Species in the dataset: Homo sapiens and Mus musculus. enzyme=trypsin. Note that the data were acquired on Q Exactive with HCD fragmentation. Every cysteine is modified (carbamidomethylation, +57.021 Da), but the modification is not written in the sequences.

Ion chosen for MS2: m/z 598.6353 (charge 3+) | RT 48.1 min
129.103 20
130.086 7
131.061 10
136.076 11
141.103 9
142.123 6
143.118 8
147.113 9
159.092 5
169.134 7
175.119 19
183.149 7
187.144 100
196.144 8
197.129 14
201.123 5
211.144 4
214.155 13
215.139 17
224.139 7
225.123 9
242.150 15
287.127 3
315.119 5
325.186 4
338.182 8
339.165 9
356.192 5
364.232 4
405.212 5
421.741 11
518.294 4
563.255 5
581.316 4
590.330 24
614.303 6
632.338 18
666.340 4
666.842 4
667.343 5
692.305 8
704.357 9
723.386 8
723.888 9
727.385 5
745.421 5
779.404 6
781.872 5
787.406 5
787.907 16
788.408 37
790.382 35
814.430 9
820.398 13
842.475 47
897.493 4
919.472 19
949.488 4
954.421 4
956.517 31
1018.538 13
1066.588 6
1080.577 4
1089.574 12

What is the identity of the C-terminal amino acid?
Residue: arginine (R).

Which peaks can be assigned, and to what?
- a2, 187.144
- y14 2+, 790.382
- y1, 175.119
- y7, 919.472
- b2, 215.139
- b2-H2O, 197.129
- y6, 820.398
- y8, 1018.538
- y9, 1089.574
- y12 2+, 704.357
- y5, 692.305
- y14-NH3 2+, 781.872
- y11-H2O 2+ isotope, 667.343
- y11-H2O 2+, 666.842

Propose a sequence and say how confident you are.
1) TIGDGNFAVVKECVER (99%)
Probably mixed in: QLNPINLTER, charge 2, m/z 599.34; its peaks: b2 242.150, b3 356.192, y3 405.212, y4 518.294, y5 632.338, y6 745.421, y7 842.475, y8 956.517